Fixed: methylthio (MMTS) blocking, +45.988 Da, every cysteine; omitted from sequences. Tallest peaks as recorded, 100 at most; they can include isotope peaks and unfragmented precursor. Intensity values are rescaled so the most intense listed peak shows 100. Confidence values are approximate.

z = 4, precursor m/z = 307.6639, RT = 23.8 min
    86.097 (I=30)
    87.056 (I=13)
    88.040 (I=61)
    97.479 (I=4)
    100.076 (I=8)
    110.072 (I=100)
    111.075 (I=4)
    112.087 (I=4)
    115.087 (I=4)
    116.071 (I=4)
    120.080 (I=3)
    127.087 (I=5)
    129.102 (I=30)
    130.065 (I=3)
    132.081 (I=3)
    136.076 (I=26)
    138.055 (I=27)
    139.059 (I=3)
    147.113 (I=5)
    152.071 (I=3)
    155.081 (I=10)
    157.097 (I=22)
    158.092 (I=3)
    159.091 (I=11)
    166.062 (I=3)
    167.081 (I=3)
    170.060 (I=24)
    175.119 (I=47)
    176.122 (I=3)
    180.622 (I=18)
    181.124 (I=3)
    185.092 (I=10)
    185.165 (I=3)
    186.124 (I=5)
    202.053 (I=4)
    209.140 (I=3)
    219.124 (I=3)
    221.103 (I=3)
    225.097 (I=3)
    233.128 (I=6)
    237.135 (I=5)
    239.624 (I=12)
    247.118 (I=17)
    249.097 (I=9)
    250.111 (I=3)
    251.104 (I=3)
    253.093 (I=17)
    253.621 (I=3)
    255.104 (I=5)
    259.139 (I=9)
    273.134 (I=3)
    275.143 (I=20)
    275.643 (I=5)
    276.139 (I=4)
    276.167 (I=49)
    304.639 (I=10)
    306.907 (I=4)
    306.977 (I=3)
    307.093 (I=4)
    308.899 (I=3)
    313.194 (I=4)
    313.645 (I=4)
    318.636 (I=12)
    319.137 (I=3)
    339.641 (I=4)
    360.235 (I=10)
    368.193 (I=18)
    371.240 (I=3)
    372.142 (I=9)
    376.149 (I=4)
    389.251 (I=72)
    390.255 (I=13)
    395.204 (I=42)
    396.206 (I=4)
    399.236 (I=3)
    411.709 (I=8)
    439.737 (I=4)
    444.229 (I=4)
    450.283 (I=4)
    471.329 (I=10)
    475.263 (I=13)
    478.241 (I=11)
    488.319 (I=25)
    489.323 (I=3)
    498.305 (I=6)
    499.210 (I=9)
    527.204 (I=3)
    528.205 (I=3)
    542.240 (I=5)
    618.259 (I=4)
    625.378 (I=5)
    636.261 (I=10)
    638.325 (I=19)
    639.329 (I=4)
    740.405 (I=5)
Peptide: NVHHDHVLTR
Confidence: 0.99
Close rivals: none
Monoisotopic mass: 1226.6269 Da
Bond coverage: 6 of 9
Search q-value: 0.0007
Protein: Sterol esterase 1 (YEH1, Q07804)
Protein positions: 58-67
Precursor neutral mass: 1226.626 Da
Stretches of unproven order: N1-H4
Labelled peaks: 110.072 (immonium H) | 389.251 (y3) | 88.040 (immonium D) | 276.167 (y2) | 175.119 (y1) | 86.097 (immonium L/I) | 488.319 (y4) | 390.255 (y3 isotope) | 87.056 (a1) | 259.139 (y2-NH3) | 625.378 (y5) | 740.405 (y6) | 186.124 (a2) | 111.075 (immonium H isotope) | 313.194 (y5++) | 112.087 (immonium R-NH3) | 371.240 (y3-H2O) | 489.323 (y4 isotope) | 158.092 (y1-NH3) | 176.122 (y1 isotope)

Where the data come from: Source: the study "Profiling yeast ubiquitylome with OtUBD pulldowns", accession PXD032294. Source species: Saccharomyces cerevisiae. The sample: material: whole cell lysate, affinity pulldown eluate; medium: YPD; time: mid-exponential phase. The proteins were cleaved with trypsin. Data were collected on Q Exactive.